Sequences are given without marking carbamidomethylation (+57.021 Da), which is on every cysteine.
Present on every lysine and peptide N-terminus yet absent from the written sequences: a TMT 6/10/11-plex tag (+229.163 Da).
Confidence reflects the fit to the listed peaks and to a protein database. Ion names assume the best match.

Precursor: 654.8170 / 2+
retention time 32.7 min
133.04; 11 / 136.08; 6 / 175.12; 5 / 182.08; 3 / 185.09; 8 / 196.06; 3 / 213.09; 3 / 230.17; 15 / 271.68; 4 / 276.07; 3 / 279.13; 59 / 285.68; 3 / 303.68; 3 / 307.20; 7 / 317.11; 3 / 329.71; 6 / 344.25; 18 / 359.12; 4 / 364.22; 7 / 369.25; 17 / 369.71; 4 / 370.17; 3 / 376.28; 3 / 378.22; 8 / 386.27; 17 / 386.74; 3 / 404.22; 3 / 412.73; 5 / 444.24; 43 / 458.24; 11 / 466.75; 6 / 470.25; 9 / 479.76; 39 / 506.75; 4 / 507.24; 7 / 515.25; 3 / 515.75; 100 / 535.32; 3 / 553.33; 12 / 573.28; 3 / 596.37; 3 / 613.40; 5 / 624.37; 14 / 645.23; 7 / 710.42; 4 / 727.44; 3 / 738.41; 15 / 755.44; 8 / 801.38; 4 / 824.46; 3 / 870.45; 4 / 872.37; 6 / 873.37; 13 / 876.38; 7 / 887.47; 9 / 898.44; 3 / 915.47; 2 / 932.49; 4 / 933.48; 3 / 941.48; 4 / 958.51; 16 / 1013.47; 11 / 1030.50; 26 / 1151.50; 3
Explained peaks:
182.08  y1+ +Y
279.13  y2+ +P
386.27  b1+ +R
755.44  b5+
378.22  b5++
915.47  b6+ +C
458.24  b6++
1030.50  b7+ +D
515.75  b7++
553.33  b3-NH3+
624.37  b4-NH3+
738.41  b5-NH3+
369.71  b5-NH3++
898.44  b6-NH3+
1013.47  b7-NH3+
506.75  b7-H2O++
507.24  b7-NH3++
727.44  a5+
887.47  a6+
185.09  internal PS
213.09  internal DP
276.07  internal CD
370.17  internal PSAN
645.23  internal PSANCD
133.04  imm(C(cam))
136.08  imm(Y)
230.17  whole tag
Best match: RPSANCDPY (prob. 98%)
Modified residues: only the fixed ones
Formula: C52[13C]4H86N15[15N]O18S
Theoretical neutral mass: 1307.6131 Da
Precursor mass error: +4.8 ppm
Matched intensity: 57%
Cleavages seen: 5 of 8
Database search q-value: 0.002
Precursor neutral mass: 1307.619 Da
Specificity: one end was not made by the enzyme
Residues whose order the peaks leave open: P2-N5

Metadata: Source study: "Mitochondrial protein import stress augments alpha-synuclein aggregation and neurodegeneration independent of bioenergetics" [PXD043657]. organism=Mus musculus. Recorded for this sample: material: spinal cord, Triton X-100 insoluble fraction; extract: 0.5% Triton X-100 insoluble fraction. Proteins were digested with trypsin. Measurements were performed with Orbitrap Fusion Lumos as the instrument.